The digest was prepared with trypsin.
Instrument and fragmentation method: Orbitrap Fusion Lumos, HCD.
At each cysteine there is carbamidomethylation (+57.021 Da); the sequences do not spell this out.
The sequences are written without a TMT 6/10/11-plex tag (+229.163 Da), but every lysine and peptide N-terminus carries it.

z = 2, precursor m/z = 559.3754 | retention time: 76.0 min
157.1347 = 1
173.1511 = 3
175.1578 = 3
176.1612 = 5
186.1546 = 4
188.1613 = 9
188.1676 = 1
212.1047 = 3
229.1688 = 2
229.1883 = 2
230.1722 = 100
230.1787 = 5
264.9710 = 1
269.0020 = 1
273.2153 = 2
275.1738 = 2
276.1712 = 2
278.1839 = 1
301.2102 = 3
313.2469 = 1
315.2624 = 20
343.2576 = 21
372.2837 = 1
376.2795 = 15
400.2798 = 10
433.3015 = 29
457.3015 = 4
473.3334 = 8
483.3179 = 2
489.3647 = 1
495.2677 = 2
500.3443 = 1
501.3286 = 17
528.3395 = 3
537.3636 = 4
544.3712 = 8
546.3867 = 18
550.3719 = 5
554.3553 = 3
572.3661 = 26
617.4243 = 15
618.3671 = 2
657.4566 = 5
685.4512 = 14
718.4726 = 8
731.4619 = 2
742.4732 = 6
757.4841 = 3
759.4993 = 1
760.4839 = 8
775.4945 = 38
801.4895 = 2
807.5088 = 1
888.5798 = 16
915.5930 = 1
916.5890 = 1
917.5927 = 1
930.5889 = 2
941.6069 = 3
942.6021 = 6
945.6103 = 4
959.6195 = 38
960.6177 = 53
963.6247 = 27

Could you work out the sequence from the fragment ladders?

The precursor sits at m/z 559.3754 with charge 2+, so the neutral mass is 1116.736 Da.

y ions in order from the C-terminus, measured from water plus a proton (19.018):
y1 376.2795: +357.2617 = K(+229.16)
y2 433.3015: +57.0220 = G
y3 546.3867: +113.0852 = L/I
y4 617.4243: +71.0376 = A
y5 718.4726: +101.0483 = T
y6 775.4945: +57.0219 = G
From the last y ion to the intact peptide (MH+): 342.25 = L/I with the terminal +229.16

b ladder as read from the N-terminus, with a proton (1.007) as the base:
b1 343.2576: +342.2503 = L/I with the terminal +229.16
b2 400.2798: +57.0222 = G
b3 501.3286: +101.0488 = T
b4 572.3661: +71.0375 = A
b5 685.4512: +113.0851 = L/I
b6 742.4732: +57.0220 = G
How far from the last b ion to MH+ minus water? 357.26 = K(+229.16)

Match: LGTALGK, calculated mass 1116.727 Da. The mass differences alone cannot distinguish L from I.

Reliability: very strong
Peaks accounted for: 230.1722 is cleaved tag; 315.2624 is a1+; 343.2576 is b1+; 372.2837 is a2+; 376.2795 is y1+; 400.2798 is b2+; 433.3015 is y2+; 473.3334 is a3+; 483.3179 is b3-H2O+; 501.3286 is b3+; 544.3712 is a4+; 546.3867 is y3+; 550.3719 is p-H2O++; 554.3553 is b4-H2O+; 572.3661 is b4+; 617.4243 is y4+; 657.4566 is a5+; 685.4512 is b5+; 718.4726 is y5+; 742.4732 is b6+; 757.4841 is y6-H2O+; 775.4945 is y6+